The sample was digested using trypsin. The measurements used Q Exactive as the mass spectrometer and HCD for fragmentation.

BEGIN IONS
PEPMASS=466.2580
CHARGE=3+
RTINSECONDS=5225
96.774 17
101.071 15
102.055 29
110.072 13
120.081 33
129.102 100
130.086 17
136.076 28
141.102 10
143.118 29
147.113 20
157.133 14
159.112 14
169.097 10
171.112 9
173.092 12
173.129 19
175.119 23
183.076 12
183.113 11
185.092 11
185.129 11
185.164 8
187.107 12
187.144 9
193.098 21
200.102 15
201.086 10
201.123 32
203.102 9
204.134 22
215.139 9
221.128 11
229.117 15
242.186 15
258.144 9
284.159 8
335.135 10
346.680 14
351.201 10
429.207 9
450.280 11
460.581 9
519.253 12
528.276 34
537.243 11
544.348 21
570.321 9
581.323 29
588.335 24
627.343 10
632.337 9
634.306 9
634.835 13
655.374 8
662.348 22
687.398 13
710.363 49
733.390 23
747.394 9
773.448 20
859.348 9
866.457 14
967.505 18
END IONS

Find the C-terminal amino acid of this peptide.
K, lysine.

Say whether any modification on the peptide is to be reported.
No, none.

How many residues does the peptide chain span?
It has 12 residues.

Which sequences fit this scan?
KTTVTGVEMFRK
Estimated probability: 0.99

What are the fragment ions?
147.113 [y1]; 450.280 [y3]; 581.323 [y4]; 710.363 [y5]; 866.457 [y7]; 967.505 [y8]; 634.835 [y11 2+]; 588.335 [b6]; 687.398 [b7]; 129.102 [y1-H2O]; 130.086 [y1-NH3]; 346.680 [y5-H2O 2+]; 570.321 [b6-H2O]; 460.581 [prec-NH3 3+]; 258.144 [int(VTG)]; 102.055 [immonium E]; 120.081 [immonium F]

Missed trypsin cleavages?
missed=2; after K1 and R11.